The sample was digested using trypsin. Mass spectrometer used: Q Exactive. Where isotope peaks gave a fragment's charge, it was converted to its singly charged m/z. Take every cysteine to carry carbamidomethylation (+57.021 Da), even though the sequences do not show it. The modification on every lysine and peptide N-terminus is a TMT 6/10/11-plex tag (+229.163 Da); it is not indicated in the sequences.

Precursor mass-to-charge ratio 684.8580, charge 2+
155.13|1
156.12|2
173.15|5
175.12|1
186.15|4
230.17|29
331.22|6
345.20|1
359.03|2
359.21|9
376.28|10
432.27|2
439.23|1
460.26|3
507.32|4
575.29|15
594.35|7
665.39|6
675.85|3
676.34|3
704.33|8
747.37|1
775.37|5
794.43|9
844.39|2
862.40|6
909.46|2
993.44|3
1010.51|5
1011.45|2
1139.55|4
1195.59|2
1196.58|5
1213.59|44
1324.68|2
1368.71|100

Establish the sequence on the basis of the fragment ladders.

The neutral mass calculated from the precursor m/z 684.8580 and charge 2+ is 1367.701 Da.

The y ions, taken from the C-terminus, build up from water plus a proton (19.018):
y1 376.28: +357.26 = K(+229.16)
y2 507.32: +131.04 = M
y3 594.35: +87.03 = S
y4 665.39: +71.04 = A
y5 794.43: +129.04 = E
y6 909.46: +115.03 = D
y7 1010.51: +101.05 = T
Difference between MH+ and the last y ion: 358.20 = E with the terminal +229.16

b series, reading in from the N-terminus, initial value a proton (1.007):
b1 359.21: +358.20 = E with the terminal +229.16
b2 460.26: +101.05 = T
b3 575.29: +115.03 = D
b4 704.33: +129.04 = E
b5 775.37: +71.04 = A
b6 862.40: +87.03 = S
b7 993.44: +131.04 = M
The whole peptide (MH+ - H2O) lies 357.26 above the last b ion, matching K(+229.16)

Peptide: ETDEASMK | calculated mass: 1367.701 Da.

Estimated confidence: secure
Annotation: 230.17 -> intact tag | 331.22 -> a1 | 359.21 -> b1 | 376.28 -> y1 | 432.27 -> a2 | 460.26 -> b2 | 507.32 -> y2 | 575.29 -> b3 | 594.35 -> y3 | 665.39 -> y4 | 675.85 -> p-H2O(2+) | 676.34 -> p-NH3(2+) | 704.33 -> b4 | 747.37 -> a5 | 775.37 -> b5 | 794.43 -> y5 | 844.39 -> b6-H2O | 862.40 -> b6 | 909.46 -> y6 | 993.44 -> b7 | 1010.51 -> y7 | 1368.71 -> p